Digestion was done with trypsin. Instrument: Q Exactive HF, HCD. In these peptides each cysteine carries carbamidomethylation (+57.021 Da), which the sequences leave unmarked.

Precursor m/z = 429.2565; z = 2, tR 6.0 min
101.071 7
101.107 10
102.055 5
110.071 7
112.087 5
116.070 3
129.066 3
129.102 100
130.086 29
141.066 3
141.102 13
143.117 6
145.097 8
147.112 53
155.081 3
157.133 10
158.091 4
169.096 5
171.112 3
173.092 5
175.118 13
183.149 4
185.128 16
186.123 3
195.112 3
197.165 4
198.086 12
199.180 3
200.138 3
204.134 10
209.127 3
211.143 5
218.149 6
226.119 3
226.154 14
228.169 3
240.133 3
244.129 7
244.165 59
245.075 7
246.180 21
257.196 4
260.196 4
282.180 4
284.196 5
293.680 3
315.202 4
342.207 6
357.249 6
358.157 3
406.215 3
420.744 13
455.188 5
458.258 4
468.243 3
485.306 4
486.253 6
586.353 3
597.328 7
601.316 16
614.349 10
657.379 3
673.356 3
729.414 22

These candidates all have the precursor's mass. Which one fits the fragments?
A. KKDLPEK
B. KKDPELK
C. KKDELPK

(C)
b and y ions with a match: 5 for A, 5 for B and 7 for C.

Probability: 98%
Matched peaks: y1 (147.11); y2 (244.17); y3 (357.25); y5 (601.32); y6 (729.41); b2 (257.20); b5 (614.35); y1-18 (129.10); y1-17 (130.09); y2-18 (226.15); b5-17 (597.33); a1 (101.11); a5 (586.35); parent-17(2+) (420.74); DEL internal (358.16); KDEL internal (486.25); E immonium (102.06)